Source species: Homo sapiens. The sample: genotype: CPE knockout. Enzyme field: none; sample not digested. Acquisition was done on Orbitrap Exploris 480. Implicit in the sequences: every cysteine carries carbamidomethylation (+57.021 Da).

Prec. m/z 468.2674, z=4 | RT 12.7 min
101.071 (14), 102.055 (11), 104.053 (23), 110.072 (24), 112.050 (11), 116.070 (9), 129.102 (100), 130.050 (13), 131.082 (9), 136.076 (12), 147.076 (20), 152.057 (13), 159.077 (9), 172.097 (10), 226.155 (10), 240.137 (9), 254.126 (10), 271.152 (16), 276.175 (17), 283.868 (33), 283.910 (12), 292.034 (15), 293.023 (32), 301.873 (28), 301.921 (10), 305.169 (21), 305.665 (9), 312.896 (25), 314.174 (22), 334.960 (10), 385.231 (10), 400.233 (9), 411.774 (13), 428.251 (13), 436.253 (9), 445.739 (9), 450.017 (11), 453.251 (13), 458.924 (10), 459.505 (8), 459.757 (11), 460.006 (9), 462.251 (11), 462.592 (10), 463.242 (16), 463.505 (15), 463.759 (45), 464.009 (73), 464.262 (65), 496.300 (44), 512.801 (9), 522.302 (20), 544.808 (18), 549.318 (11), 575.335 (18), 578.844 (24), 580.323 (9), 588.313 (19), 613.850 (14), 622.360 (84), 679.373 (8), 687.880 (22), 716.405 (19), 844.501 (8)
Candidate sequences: {"NRPKMSLAQKKDRVAQ": "99%"}
Theoretical neutral mass: 1869.0367 Da; Explained intensity: 48%; Protein: Large ribosomal subunit protein uL18 (RPL5, P46777); Residues whose order the peaks leave open: N1-R2, P3-K4, A8-Q9, D12-A15
Fragment matches: y1 147.076 | y5 588.313 | y6 716.405 | y7 844.501 | y9++ 522.302 | y10++ 578.844 | y11++ 622.360 | y12++ 687.880 | y12+++ 458.924 | b2 271.152 | b4 496.300 | b5++ 314.174 | b11+++ 428.251 | b15+++ 575.335 | y1-NH3 130.050 | y11-NH3++ 613.850 | y12-NH3++ 679.373 | b2-NH3 254.126 | b5-H2O++ 305.169 | p-NH3++++ 464.009 | int PK 226.155 | int KDR 400.233 | Imm-Q 101.071 | Imm-M 104.053 | p-NH3++++ 13C 464.262